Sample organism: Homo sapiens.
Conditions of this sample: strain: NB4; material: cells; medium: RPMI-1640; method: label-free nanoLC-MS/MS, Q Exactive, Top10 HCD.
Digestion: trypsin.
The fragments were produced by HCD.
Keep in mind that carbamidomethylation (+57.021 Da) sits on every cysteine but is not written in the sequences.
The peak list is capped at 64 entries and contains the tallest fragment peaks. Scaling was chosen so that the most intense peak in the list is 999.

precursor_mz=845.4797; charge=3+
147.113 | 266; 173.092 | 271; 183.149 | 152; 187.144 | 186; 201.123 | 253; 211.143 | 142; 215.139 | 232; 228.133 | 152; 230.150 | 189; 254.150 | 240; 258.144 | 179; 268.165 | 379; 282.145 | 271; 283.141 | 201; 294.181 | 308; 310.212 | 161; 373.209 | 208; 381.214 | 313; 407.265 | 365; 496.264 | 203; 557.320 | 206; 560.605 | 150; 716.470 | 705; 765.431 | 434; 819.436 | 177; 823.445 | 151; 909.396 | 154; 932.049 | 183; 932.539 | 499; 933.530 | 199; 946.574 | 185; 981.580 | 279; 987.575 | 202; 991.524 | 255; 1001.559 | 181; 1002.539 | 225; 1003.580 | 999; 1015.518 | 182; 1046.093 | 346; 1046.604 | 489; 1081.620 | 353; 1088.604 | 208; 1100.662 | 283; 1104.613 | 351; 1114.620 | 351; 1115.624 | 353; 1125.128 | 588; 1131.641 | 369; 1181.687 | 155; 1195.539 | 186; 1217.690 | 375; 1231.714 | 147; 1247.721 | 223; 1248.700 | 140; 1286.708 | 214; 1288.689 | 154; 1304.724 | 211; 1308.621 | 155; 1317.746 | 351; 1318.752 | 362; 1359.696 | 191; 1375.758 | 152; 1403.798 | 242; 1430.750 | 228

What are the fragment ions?
147.11 (y1) | 294.18 (y2) | 407.27 (y3) | 310.21 (y5++) | 716.47 (y6) | 946.57 (y8) | 1003.58 (y9) | 1131.64 (y10) | 1317.75 (y12) | 932.05 (y16++) | 981.58 (y17++) | 1046.09 (y18++) | 1081.62 (y19++) | 1125.13 (y20++) | 1181.69 (y21++) | 173.09 (b2) | 373.21 (b4) | 991.52 (b9) | 496.26 (b9++) | 1104.61 (b10) | 1217.69 (b11) | 1304.72 (b12) | 1403.80 (b13) | 1114.62 (y10-NH3) | 557.32 (y10-H2O++) | 268.17 (b3-H2O) | 1286.71 (b12-H2O) | 183.15 (int PL-CO) | 187.14 (int TL-CO) | 201.12 (int LS) | 211.14 (int PL) | 215.14 (int TL) | 228.13 (int VQ) | 1046.60 (y18++ isotope) | 1115.62 (y10-NH3 isotope) | 1318.75 (y12 isotope)

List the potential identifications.
ATLSAEVYRILSVQGTEPLVLFK - confident, 99%

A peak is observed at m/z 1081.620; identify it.
That's y19++ at m/z 1081.620, in other words the last 19 residues (AEVYRILSVQGTEPLVLFK), charge 2+.

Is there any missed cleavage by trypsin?
1; cleavage was missed after R9.

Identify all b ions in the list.
b2, b4, b9, b10, b11, b12 and b13.

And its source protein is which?
Nucleolar protein 11 (NOL11, Q9H8H0), residues 103 to 125.